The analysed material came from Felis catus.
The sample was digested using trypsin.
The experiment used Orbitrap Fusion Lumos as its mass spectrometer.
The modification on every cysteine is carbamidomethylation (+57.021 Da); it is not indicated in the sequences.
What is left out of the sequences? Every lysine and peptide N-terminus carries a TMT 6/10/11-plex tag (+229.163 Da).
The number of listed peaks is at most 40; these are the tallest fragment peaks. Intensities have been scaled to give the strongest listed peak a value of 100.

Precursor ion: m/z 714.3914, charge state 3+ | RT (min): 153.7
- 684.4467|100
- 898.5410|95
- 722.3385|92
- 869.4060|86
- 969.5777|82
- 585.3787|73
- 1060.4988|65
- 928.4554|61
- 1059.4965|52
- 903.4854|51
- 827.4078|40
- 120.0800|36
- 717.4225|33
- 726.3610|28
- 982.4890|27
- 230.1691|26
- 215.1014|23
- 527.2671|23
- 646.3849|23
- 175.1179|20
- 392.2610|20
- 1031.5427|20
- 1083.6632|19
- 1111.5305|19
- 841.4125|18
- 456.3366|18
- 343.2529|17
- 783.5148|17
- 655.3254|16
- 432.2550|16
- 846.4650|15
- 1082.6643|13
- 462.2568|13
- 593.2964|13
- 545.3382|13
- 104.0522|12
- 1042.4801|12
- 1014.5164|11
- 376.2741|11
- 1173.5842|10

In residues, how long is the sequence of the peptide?
The peptide is 17 residues long.

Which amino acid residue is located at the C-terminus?
The residue is arginine (R).

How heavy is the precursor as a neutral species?
2140.152 Da, where the mass equals 3 times (m/z − 1.00728).

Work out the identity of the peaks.
y1 175.1179, y4 527.2671, y5 655.3254, y6 726.3610, y7 827.4078, y8 928.4554, y9 1059.4965, b1 343.2529, b2 456.3366, b3 585.3787, b4 684.4467, b5 783.5148, b6 898.5410, b7 969.5777, b8 1082.6643, int VD 215.1014, immonium M 104.0522, whole tag 230.1691, y9 isotope 1060.4988

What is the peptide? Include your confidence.
#1 IIEVVDAIMTTAQSHQR, very strong
Likely co-fragmented peptide: TMMEFLEQGEATLSVAR, charge 3, m/z 714.70; its peaks: y4 432.2550, b2 462.2568, y5 545.3382, b3 593.2964, y6 646.3849, y7 717.4225, b4 722.3385, y8 846.4650, b5 869.4060, y9 903.4854, b6 982.4890, y10 1031.5427, b7 1111.5305